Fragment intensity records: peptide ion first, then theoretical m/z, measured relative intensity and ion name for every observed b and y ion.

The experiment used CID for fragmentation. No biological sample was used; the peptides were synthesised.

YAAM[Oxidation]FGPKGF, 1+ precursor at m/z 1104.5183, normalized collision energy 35
351.203 8% (y3), 448.255 53% (y4), 453.180 11% (b4), 505.277 73% (y5), 600.249 15% (b5), 652.345 100% (y6), 657.270 49% (b6), 754.323 6% (b7),
799.381 38% (y7), 870.418 61% (y8), 882.418 75% (b8), 939.439 84% (b9), 941.455 7% (y9)

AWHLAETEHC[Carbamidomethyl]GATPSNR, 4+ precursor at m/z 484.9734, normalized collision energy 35
145.085 1% (y2 2+), 175.119 1% (y1), 198.095 1% (b3 2+), 237.127 46% (y4 2+), 258.124 5% (b2), 287.651 5% (y5 2+), 289.162 2% (y2), 290.156 2% (b5 2+),
354.677 2% (b6 2+), 359.170 1% (b9 3+), 376.194 17% (y3), 395.183 5% (b3), 410.516 2% (y11 3+), 412.514 2% (b10 3+), 431.521 3% (b11 3+), 431.695 3% (y8 2+),
455.200 19% (b12 3+), 469.722 16% (b8 2+), 473.247 100% (y4), 477.209 12% (y13 3+), 488.882 1% (b13 3+), 500.225 2% (y9 2+), 508.267 2% (b4), 521.233 1% (b14 3+),
538.251 2% (b9 2+), 550.244 1% (b15 3+), 560.590 2% (y15 3+), 564.746 1% (y10 2+), 574.294 3% (y5), 579.304 2% (b5), 588.258 7% (b16 3+), 615.270 1% (y11 2+),
622.616 1% (y16 3+), 645.331 1% (y6), 646.777 6% (b11 2+), 679.791 1% (y12 2+), 682.296 63% (b12 2+), 702.353 1% (y7), 708.346 3% (b6), 715.310 1% (y13 2+),
732.820 62% (b13 2+), 781.346 1% (b14 2+), 809.394 1% (b7), 840.381 1% (y15 2+), 938.437 1% (b8), 1075.496 1% (b9)

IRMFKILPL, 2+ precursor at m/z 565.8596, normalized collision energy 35
229.155 56% (y2), 270.192 1% (b2), 292.213 1% (y5 2+), 338.702 1% (b5 2+), 342.239 9% (y3), 395.244 3% (b6 2+), 401.233 1% (b3), 431.267 1% (y7 2+),
451.786 11% (b7 2+), 455.323 1% (y4), 500.312 12% (b8 2+), 509.318 9% (y8 2+), 548.301 14% (b4), 583.418 1% (y5), 676.396 7% (b5), 730.486 1% (y6),
789.480 16% (b6), 861.527 1% (y7), 902.564 100% (b7), 999.617 1% (b8), 1017.628 1% (y8)

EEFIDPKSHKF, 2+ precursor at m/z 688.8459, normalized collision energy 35
259.092 5% (b2), 294.181 8% (y2), 323.687 1% (y5 2+), 372.214 4% (y6 2+), 406.161 11% (b3), 429.727 3% (y7 2+), 430.213 1% (b7 2+), 431.240 4% (y3),
486.269 4% (y8 2+), 518.272 9% (y4), 519.245 5% (b4), 542.259 11% (b9 2+), 559.803 28% (y9 2+), 606.306 74% (b10 2+), 624.325 15% (y10 2+), 634.272 20% (b5),
646.367 5% (y5), 731.325 1% (b6), 743.420 100% (y6), 858.447 21% (y7), 859.420 8% (b7), 946.452 1% (b8), 971.531 8% (y8), 1083.510 7% (b9),
1118.599 3% (y9)

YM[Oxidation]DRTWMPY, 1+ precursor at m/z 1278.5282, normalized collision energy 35
426.133 2% (b3), 582.234 1% (b4), 596.254 1% (y4), 697.301 7% (y5), 853.403 24% (y6), 869.361 1% (b6), 968.429 21% (y7), 1000.402 2% (b7),
1097.454 92% (b8), 1115.465 100% (y8)

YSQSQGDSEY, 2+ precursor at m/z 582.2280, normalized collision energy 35
182.081 59% (y1), 251.103 2% (b2), 311.124 7% (y2), 379.161 17% (b3), 398.156 37% (y3), 466.193 19% (b4), 513.183 10% (y4), 570.204 74% (y5),
594.252 54% (b5), 651.273 14% (b6), 698.263 26% (y6), 766.300 63% (b7), 785.295 28% (y7), 853.332 11% (b8), 913.353 1% (y8), 982.375 100% (b9),
1000.385 1% (y9)

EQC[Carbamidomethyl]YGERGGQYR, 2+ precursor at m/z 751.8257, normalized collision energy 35
258.108 1% (b2), 338.182 4% (y2), 368.696 8% (y6 2+), 418.139 2% (b3), 433.217 1% (y7 2+), 461.728 2% (y8 2+), 462.187 2% (b7 2+), 466.241 2% (y3),
490.698 1% (b8 2+), 519.209 1% (b9 2+), 523.262 6% (y4), 543.260 8% (y9 2+), 580.284 35% (y5), 581.202 11% (b4), 623.275 10% (y10 2+), 638.224 1% (b5),
664.770 1% (b11 2+), 687.304 100% (y11 2+), 736.385 16% (y6), 767.266 1% (b6), 865.427 1% (y7), 922.449 1% (y8), 923.368 10% (b7), 980.389 2% (b8),
1037.411 2% (b9), 1085.512 1% (y9), 1165.469 7% (b10), 1245.543 1% (y10), 1328.532 14% (b11)

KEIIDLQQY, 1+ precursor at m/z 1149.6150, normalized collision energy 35
371.229 6% (b3), 438.198 2% (y3), 484.313 24% (b4), 551.282 2% (y4), 599.340 58% (b5), 666.309 4% (y5), 712.424 62% (b6), 779.393 6% (y6),
840.483 80% (b7), 892.477 3% (y7), 968.541 100% (b8), 1021.520 3% (y8)

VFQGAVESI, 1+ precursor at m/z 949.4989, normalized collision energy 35
348.177 2% (y3), 375.203 12% (b3), 432.224 2% (b4), 447.245 2% (y4), 503.261 34% (b5), 518.282 2% (y5), 575.304 13% (y6), 602.330 81% (b6),
703.362 52% (y7), 731.372 100% (b7), 818.404 73% (b8), 850.430 3% (y8)

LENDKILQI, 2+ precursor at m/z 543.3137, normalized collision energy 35
243.134 57% (b2), 260.160 25% (y2), 357.177 5% (b3), 357.195 5% (b6 2+), 373.245 13% (y3), 413.737 7% (b7 2+), 422.250 8% (y7 2+), 472.204 12% (b4),
477.766 100% (b8 2+), 486.329 16% (y4), 486.772 16% (y8 2+), 600.299 21% (b5), 614.424 7% (y5), 713.383 33% (b6), 729.451 10% (y6), 826.467 95% (b7),
843.493 76% (y7), 954.525 34% (b8), 972.536 5% (y8)

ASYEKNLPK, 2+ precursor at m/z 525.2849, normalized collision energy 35
147.113 1% (y1), 159.076 2% (b2), 236.150 1% (y4 2+), 244.166 35% (y2), 290.142 1% (b5 2+), 300.197 1% (y5 2+), 322.140 2% (b3), 347.164 1% (b6 2+),
357.250 6% (y3), 364.719 1% (y6 2+), 403.706 1% (b7 2+), 446.250 100% (y7 2+), 451.182 9% (b4), 452.232 4% (b8 2+), 471.293 18% (y4), 489.766 59% (y8 2+),
579.277 3% (b5), 599.388 30% (y5), 693.320 6% (b6), 728.430 30% (y6), 806.404 35% (b7), 891.493 18% (y7), 903.457 4% (b8), 978.525 1% (y8)

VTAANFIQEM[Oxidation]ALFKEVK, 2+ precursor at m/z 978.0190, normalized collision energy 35
272.160 1% (b3), 343.198 5% (b4), 375.224 20% (y3), 457.241 8% (b5), 491.276 4% (y8 2+), 503.319 32% (y4), 604.309 16% (b6), 650.387 49% (y5),
676.368 3% (y11 2+), 717.393 16% (b7), 749.902 8% (y12 2+), 763.471 26% (y6), 790.911 6% (b14 2+), 806.924 50% (y13 2+), 834.508 72% (y7), 842.442 100% (y14 2+),
845.452 25% (b8), 855.432 32% (b15 2+), 877.961 30% (y15 2+), 904.966 12% (b16 2+), 928.485 48% (y16 2+), 981.544 3% (y8), 1110.586 50% (y9), 1121.530 6% (b10),
1192.567 15% (b11), 1238.645 82% (y10), 1305.651 16% (b12), 1351.729 88% (y11), 1452.719 23% (b13), 1498.797 25% (y12), 1580.814 3% (b14), 1612.840 15% (y13),
1683.877 1% (y14), 1709.857 23% (b15), 1754.915 2% (y15), 1808.925 9% (b16), 1855.962 1% (y16)